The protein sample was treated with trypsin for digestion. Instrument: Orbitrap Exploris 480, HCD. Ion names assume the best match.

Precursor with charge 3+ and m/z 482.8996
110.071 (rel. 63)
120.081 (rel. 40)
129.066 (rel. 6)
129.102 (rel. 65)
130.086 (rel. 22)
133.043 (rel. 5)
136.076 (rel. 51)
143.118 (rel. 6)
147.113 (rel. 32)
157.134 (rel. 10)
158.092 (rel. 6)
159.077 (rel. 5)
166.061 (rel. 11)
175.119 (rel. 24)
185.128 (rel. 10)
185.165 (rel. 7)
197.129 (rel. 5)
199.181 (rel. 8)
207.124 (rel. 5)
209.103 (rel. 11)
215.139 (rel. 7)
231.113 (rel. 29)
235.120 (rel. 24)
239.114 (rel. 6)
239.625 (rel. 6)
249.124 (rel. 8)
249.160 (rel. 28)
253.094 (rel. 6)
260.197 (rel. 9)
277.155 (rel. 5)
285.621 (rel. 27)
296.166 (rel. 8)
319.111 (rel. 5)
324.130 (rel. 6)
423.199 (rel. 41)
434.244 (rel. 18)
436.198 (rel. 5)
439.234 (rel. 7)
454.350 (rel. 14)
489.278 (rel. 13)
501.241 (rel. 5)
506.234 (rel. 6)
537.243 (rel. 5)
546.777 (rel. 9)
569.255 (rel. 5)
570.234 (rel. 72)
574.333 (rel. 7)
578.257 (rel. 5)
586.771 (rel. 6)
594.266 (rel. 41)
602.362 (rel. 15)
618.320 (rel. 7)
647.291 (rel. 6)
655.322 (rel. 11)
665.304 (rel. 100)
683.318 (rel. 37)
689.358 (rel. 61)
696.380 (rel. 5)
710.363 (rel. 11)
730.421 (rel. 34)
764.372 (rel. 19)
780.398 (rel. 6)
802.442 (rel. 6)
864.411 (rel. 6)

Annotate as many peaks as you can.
{"175.12": "y1 +R", "436.20": "y3 +C[+57.0215]T", "537.24": "y4 +T", "594.27": "y5 +G", "665.30": "y6 +A", "764.37": "y7 +V", "439.23": "y8²⁺ +I", "655.32": "y12²⁺", "209.10": "b2 +HA", "324.13": "b3 +D", "423.20": "b4 +V", "570.23": "b5 +M[+15.9949]", "285.62": "b5²⁺", "683.32": "b6 +I", "158.09": "y1-NH3", "647.29": "y6-H2O", "506.23": "b5-CH4SO", "129.07": "int. AG", "159.08": "int. GT", "110.07": "imm(H)", "133.04": "imm(C(cam))"}

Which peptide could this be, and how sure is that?
HADVM[+15.9949]IVAGTC[+57.0215]TR (0.99)

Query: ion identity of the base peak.
The ion y6 accounts for m/z 665.304: the last 6 residues (AGTCTR), charge 1+.

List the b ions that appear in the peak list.
b2, b3, b4, b5 and b6.

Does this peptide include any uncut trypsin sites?
Zero.

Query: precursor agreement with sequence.
Computed m/z 482.8991, giving +1.0 ppm error.